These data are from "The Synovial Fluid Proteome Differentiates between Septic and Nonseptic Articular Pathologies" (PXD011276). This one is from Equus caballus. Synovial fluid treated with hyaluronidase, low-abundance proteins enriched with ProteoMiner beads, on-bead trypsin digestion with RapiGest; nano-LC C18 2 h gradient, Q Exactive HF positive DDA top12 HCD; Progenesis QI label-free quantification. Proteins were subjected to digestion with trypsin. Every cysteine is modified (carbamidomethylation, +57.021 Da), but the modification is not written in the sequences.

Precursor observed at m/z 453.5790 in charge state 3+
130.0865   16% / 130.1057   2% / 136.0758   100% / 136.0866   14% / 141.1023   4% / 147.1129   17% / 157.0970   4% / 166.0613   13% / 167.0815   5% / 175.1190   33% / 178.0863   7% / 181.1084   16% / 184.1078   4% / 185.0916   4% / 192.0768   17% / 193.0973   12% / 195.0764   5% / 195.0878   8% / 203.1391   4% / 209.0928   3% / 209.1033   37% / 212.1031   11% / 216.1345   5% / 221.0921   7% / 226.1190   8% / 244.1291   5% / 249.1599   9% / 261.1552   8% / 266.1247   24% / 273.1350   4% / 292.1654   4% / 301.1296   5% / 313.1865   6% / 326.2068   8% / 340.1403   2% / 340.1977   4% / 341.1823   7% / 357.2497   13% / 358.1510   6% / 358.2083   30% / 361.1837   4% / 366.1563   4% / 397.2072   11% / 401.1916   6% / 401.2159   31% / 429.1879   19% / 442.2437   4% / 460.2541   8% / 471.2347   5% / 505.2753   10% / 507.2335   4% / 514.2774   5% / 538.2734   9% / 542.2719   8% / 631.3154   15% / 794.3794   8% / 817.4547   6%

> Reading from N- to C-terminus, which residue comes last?
Lysine, K.

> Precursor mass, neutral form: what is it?
Subtract 1.00728 from the m/z and multiply the result by 3: 1357.715 Da.

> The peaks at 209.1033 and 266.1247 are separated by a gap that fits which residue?
The step is 57.0214; glycine (G) has residue mass 57.0215 and matches it.

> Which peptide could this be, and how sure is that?
#1 AHGYIPSKFPNK (99%)

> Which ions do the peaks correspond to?
147.1129 y1, 261.1552 y2, 358.2083 y3, 505.2753 y4, 817.4547 y7, 209.1033 b2, 266.1247 b3, 429.1879 b4, 542.2719 b5, 130.0865 y1-NH3, 244.1291 y2-NH3, 340.1977 y3-H2O, 341.1823 y3-NH3, 181.1084 a2, 401.1916 a4, 514.2774 a5, 157.0970 int(PS-CO), 167.0815 int(PS-H2O), 184.1078 int(PN-CO), 185.0916 int(PS), 193.0973 int(GY-CO), 195.0878 int(HG), 212.1031 int(PN), 216.1345 int(SK), 221.0921 int(GY), 313.1865 int(PSK), 358.1510 int(HGY), 460.2541 int(PSKF), 471.2347 int(HGYI), 136.0758 immonium Y

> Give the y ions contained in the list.
y1, y2, y3, y4 and y7.